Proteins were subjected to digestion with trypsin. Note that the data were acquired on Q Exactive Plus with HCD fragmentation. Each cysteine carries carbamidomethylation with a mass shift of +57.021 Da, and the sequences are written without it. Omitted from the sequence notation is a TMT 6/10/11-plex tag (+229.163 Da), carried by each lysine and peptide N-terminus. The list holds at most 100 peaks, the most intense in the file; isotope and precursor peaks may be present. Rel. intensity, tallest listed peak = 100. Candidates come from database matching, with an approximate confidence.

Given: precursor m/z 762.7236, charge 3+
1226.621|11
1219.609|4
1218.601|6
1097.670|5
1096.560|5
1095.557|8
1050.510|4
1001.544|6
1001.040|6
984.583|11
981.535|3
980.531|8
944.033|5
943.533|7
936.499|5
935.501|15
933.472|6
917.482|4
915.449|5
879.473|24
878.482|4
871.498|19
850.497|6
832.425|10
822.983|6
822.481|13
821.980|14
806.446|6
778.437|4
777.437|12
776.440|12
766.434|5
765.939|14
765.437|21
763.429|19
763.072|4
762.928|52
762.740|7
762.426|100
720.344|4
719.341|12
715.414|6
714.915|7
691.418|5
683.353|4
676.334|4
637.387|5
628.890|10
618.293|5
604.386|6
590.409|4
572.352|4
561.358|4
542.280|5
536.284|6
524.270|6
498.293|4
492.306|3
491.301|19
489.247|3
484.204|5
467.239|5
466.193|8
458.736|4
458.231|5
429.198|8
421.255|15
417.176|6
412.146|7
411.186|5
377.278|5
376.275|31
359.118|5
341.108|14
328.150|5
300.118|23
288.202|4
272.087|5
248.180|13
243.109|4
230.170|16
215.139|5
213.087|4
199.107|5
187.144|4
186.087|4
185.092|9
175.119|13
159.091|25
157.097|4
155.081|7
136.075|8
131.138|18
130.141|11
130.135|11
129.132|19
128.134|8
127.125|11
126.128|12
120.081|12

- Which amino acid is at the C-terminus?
  The residue is lysine (K).

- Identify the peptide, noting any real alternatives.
  IAFTDTGPGFDEDSLDK, probability 98%

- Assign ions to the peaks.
  376.275 (y1), 491.301 (y2), 604.386 (y3), 691.418 (y4), 806.446 (y5), 1050.510 (y7), 676.334 (y10^2), 561.358 (b3), 777.437 (b5), 878.482 (b6), 935.501 (b7), 917.482 (b7-18), 120.081 (F immonium), 230.170 (whole tag), 126.128 (reporter ion), 127.125 (reporter ion), 128.134 (reporter ion), 129.132 (reporter ion), 130.135 (reporter ion), 130.141 (reporter ion), 131.138 (reporter ion), 377.278 (y1 13C), 492.306 (y2 13C), 778.437 (b5 13C), 936.499 (b7 13C)

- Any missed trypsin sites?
  No missed cleavages.

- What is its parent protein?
  histidine kinase (DQK91_04280, A0A6P1ZKK6), residues 419 to 435.